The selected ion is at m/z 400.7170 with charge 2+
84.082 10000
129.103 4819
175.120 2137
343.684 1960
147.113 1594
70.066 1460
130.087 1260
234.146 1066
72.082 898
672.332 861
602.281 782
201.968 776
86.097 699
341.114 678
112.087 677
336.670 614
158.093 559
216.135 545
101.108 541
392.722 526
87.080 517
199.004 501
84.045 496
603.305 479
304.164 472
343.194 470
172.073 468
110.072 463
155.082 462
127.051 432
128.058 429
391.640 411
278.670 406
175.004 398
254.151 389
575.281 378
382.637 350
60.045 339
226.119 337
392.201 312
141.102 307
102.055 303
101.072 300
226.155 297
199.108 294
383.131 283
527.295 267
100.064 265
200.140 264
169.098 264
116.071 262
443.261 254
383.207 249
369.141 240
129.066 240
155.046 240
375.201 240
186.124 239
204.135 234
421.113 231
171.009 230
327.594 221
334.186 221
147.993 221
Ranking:
1. KPAEAER | fairly high
Precursor mass error: +0.8 ppm; Share of listed intensity explained: 41%; Bonds covered: 5 of 6; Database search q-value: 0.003; Protein: Flotillin-1 (FLOT1, O75955); Protein positions: 285-291; Observed mass: 799.419 Da; Residues the ladder does not order: A3-E4
Fragment matches: 70.066 (imm(P)); 84.045 (imm(E-H2O)); 84.082 (imm(K-NH3)); 101.108 (a1); 102.055 (imm(E)); 112.087 (imm(R-NH3)); 158.093 (y1-NH3); 175.120 (y1); 226.155 (b2); 304.164 (y2); 336.670 (y6²⁺); 375.201 (y3); 392.201 (prec-NH3²⁺); 575.281 (y5); 672.332 (y6)

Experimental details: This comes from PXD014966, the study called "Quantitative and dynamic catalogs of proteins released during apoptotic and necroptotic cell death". Species: Homo sapiens. The sample: time: 1 h; method: label-free. Digested with trypsin. The fragments were produced by HCD.